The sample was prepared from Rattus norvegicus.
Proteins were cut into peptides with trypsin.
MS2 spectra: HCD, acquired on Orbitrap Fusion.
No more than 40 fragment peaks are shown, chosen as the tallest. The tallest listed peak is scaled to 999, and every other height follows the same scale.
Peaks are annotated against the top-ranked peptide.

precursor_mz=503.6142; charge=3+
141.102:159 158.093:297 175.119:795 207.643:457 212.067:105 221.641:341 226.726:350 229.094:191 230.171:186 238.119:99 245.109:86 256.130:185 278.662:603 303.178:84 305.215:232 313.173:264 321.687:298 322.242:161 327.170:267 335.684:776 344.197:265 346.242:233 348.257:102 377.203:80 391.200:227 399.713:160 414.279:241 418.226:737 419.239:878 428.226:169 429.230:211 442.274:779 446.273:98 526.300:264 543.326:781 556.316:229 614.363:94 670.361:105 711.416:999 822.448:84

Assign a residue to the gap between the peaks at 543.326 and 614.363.
That is a gap of 71.037, so it matches alanine (A) (residue mass 71.037).

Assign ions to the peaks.
175.119 = y1+ +R, 446.273 = y4+ +GTL, 543.326 = y5+ +P, 614.363 = y6+ +A, 711.416 = y7+ +P, 442.274 = b1+ +[TMTpro]-H, 221.641 = b1++, 556.316 = b2+ +N, 278.662 = b2++, 670.361 = b3+ +N, 335.684 = b3++, 399.713 = b4++ +Q, 158.093 = y1-NH3+, 526.300 = y5-NH3+, 822.448 = y8-NH3+, 327.170 = b3-NH3++, 391.200 = b4-NH3++, 414.279 = a1+, 229.094 = internal-NN, 238.119 = internal-PGT-H2O, 256.130 = internal-PGT, 305.215 = intact tag

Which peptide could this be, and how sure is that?
  [TMTpro]-HNNQPAPGTLR [0.99]